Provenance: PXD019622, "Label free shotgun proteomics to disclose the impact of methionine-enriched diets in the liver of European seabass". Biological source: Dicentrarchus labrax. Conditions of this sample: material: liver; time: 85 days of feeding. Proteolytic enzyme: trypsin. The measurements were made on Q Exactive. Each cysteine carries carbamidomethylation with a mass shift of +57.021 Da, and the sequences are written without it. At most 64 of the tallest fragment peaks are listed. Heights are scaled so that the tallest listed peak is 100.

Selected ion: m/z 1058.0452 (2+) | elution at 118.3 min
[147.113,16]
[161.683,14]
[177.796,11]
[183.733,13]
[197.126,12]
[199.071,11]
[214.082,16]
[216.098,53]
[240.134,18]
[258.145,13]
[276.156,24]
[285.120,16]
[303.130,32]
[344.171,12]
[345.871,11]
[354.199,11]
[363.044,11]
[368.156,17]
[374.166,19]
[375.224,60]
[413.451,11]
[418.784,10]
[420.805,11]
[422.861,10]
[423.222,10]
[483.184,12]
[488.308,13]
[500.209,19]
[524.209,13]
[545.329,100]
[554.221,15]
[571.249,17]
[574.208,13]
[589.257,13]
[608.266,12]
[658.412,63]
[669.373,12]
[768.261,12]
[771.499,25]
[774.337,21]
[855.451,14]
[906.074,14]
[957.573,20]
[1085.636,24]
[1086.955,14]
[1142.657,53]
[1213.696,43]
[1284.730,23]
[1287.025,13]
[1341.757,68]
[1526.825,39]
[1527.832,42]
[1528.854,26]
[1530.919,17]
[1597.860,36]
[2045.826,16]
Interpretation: SQSSGAAGQGAAGGAWIIGIVEK - very high, 99%
Modified residues: none | Formula: C91H147N27O31 | Monoisotopic mass: 2114.0756 Da | Precursor mass error: +0.1 ppm | Cleavages seen: 17 of 22 | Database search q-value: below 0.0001 | From protein: selenide, water dikinase (A0A8C4E5E9) | Location: 359-381 | Neutral mass: 2114.076 Da
Assignments: 147.11 [y1]; 276.16 [y2]; 375.22 [y3]; 488.31 [y4]; 545.33 [y5]; 658.41 [y6]; 771.50 [y7]; 957.57 [y8]; 1085.64 [y10]; 1142.66 [y11]; 1213.70 [y12]; 1284.73 [y13]; 1341.76 [y14]; 1526.83 [y16]; 1597.86 [y17]; 216.10 [b2]; 303.13 [b3]; 589.26 [b7]; 774.34 [b9]; 258.15 [y2-H2O]; 199.07 [b2-NH3]; 285.12 [b3-H2O]; 500.21 [b6-H2O]; 571.25 [b7-H2O]; 1527.83 [y16 13C]